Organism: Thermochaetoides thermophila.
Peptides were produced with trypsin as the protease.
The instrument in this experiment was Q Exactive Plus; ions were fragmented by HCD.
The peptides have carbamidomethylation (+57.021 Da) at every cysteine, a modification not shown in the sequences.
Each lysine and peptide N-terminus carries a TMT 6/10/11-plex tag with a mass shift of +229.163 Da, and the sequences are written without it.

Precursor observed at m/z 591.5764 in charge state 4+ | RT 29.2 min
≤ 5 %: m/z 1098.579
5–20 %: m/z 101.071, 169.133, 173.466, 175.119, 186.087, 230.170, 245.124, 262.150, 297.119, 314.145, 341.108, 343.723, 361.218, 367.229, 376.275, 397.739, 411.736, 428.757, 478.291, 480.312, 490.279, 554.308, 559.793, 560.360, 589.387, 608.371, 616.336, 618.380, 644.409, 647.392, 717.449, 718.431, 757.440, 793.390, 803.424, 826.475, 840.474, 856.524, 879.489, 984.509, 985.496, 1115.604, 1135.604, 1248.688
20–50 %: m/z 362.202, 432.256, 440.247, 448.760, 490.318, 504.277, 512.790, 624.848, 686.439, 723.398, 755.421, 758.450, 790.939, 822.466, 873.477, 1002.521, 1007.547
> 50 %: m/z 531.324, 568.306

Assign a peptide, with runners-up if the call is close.
HLQDVGQQLIEDNIVAVSR (prob. 0.99)

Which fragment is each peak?
175.119 -> y1; 262.150 -> y2; 361.218 -> y3; 432.256 -> y4; 531.324 -> y5; 644.409 -> y6; 758.450 -> y7; 873.477 -> y8; 1002.521 -> y9; 1115.604 -> y10; 367.229 -> b1; 480.312 -> b2; 608.371 -> b3; 723.398 -> b4; 362.202 -> b4++; 822.466 -> b5; 411.736 -> b5++; 879.489 -> b6; 440.247 -> b6++; 1007.547 -> b7; 504.277 -> b7++; 1135.604 -> b8; 568.306 -> b8++; 1248.688 -> b9; 624.848 -> b9++; 803.424 -> b12++; 245.124 -> y2-NH3; 984.509 -> y9-H2O; 985.496 -> y9-NH3; 1098.579 -> y10-NH3; 559.793 -> b8-NH3++; 616.336 -> b9-NH3++; 186.087 -> internal GQ; 314.145 -> internal GQQ; 101.071 -> imm(Q); 230.170 -> tag ion

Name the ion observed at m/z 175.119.
The peak at m/z 175.119 is assigned to y1, which represents the last residue (R), charge 1+.